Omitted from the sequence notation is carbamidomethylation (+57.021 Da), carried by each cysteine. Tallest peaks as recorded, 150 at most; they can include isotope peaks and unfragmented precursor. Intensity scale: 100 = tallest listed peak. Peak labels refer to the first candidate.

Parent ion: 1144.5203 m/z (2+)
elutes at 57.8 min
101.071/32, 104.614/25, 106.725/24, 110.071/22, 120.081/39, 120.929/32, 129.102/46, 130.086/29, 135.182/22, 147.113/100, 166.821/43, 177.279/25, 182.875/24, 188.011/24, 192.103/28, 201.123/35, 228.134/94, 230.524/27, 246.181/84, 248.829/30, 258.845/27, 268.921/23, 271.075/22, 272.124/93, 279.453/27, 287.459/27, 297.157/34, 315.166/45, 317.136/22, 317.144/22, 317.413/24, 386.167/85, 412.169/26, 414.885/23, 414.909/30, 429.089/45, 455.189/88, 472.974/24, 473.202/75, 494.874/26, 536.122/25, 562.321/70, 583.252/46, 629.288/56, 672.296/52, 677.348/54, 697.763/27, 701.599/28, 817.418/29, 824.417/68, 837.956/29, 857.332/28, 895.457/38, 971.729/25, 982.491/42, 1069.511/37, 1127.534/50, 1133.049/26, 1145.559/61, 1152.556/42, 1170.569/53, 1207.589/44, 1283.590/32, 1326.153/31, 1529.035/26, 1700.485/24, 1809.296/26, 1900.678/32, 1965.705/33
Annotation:
m/z 101.071: immonium Q
m/z 120.081: immonium F
m/z 129.102: y1-H2O
m/z 130.086: y1-NH3
m/z 147.113: y1
m/z 201.123: int(SL)
m/z 228.134: int(LN)
m/z 246.181: y2
m/z 272.124: b2
m/z 297.157: int(LNS-H2O)
m/z 315.166: int(LNS)
m/z 317.144: int(TSQ)
m/z 386.167: b3
m/z 455.189: b4-H2O
m/z 473.202: b4
m/z 562.321: y5
m/z 583.252: b5-H2O
m/z 672.296: b6
m/z 677.348: y6
m/z 824.417: y7
m/z 857.332: b8-NH3
m/z 895.457: y8
m/z 982.491: y9
m/z 1069.511: y10
m/z 1152.556: y11-H2O
m/z 1170.569: y11
m/z 1283.590: y12-H2O
Sequence: [+43.0058]-DLNSQADSLMTSSAFDTSQVK
Conf.: 99%
Molecular formula: C93H150N26O39S
Explained intensity: 54%
Backbone bonds with an ion: 13 of 20
Protein's organism: Homo sapiens
Neutral mass: 2287.026 Da
Order taken from the database: D1-L2, Q5-A6, D7-M10, T17-Q19

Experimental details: Sample organism: Homo sapiens. Conditions of this sample: clinical group: histologically normal; time: adult; material: CD4+ T cells; extract: basic reversed-phase peptide fractionation; method: basic reversed-phase fractionation, LTQ Orbitrap Velos; fraction: 04. The proteins were cleaved with trypsin. Dissociation method: HCD.